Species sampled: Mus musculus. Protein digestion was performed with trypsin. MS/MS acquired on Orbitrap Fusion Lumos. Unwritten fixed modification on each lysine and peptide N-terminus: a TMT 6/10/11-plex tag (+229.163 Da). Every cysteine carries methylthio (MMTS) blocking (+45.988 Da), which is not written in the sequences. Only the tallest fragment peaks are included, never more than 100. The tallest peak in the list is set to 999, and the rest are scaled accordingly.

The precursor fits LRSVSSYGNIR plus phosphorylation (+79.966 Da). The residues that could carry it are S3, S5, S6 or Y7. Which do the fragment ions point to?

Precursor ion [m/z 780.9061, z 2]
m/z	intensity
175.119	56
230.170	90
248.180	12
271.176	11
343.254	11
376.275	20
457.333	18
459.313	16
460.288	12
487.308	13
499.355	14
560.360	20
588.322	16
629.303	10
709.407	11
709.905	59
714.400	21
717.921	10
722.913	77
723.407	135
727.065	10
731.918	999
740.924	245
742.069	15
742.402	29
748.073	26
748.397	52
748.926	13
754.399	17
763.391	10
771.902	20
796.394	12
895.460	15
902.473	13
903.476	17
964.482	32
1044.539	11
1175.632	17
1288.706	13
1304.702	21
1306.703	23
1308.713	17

There is a fit between y7 at 796.394 and y8 at 895.460 and S3, and none between y7 at 796.394 and y8 at 895.460 and S5. A modification at S3 accounts for y7 at 796.394 and y8 at 895.460, whereas one at S6 does not. S3 fits y7 at 796.394 and y8 at 895.460; the alternative, Y7, fails to. The peptide is LRS(ph)VSSYGNIR; the site is S3.

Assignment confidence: 99%
Explained peaks: 175.119 y1 | 230.170 tag ion | 271.176 y2-NH3 | 343.254 b1 | 499.355 b2 | 588.322 b9-H3PO4^2 | 731.918 precursor-H3PO4^2 | 748.397 b4-NH3 | 771.902 precursor-H2O^2 | 796.394 y7 | 895.460 y8 | 964.482 y9-H3PO4 | 1175.632 b9-H3PO4